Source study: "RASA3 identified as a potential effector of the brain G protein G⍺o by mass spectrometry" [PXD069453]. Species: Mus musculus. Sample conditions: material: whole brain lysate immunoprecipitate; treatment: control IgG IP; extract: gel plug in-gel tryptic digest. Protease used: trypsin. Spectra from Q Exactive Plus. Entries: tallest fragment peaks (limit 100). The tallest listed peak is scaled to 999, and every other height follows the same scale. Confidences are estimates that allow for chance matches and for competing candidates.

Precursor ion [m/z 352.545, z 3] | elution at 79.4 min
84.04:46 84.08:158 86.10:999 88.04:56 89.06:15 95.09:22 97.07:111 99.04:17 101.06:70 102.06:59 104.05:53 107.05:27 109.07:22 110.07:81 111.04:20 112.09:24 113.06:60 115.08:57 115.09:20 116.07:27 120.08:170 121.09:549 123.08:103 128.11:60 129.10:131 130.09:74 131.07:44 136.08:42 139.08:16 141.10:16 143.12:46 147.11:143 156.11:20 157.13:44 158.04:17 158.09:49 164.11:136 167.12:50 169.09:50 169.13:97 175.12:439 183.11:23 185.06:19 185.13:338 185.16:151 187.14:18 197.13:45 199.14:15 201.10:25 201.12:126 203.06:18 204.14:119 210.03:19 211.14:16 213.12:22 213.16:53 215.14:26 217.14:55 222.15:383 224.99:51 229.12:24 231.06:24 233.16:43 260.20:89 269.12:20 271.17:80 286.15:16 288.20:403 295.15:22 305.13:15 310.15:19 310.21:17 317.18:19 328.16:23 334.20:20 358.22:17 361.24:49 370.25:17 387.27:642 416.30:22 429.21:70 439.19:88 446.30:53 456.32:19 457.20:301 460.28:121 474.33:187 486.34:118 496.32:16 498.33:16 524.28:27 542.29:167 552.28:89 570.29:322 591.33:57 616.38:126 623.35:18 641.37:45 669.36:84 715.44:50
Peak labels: imm E-H2O at 84.04, imm L/I at 86.10, imm E at 102.06, imm R-NH3 at 112.09, y1-NH3 at 158.09, y1 at 175.12, internal-LV-CO at 185.16, internal-VV at 199.14, internal-LV at 213.16, y2-NH3 at 271.17, internal-RE at 286.15, y2 at 288.20, b2-H2O at 310.15, b2 at 328.16, y3-NH3 at 370.25, y3 at 387.27, a3 at 429.21, b3-H2O at 439.19, b3 at 457.20, y4 at 486.34, a4 at 542.29, b4-H2O at 552.28, b4 at 570.29, a5 at 641.37, b5 at 669.36
Proposed sequence: [Acetyl]-ERELVVLR, 0.30